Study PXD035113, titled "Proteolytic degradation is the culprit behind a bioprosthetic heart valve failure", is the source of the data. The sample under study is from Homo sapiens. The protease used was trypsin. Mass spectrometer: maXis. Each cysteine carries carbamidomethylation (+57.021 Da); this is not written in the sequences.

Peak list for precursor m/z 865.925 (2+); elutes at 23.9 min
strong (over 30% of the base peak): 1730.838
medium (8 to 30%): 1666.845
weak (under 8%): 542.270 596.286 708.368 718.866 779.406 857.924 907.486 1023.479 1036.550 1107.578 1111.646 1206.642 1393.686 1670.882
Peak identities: 708.37 is y5, 718.87 is y12++, 779.41 is y6, 907.49 is y7, 1023.48 is b9, 1036.55 is y8, 1107.58 is y9, 1206.64 is y10, 1393.69 is b12, 1730.84 is precursor
Candidate: FM(ox)ETVAEKALQEYR
ID confidence: 0.90
Modified residues: oxidation on M2; Matched intensity: 84%; Taxon: Homo sapiens; Stretches of unproven order: F1-M2, E3-T4, L10-E12, Y13-R14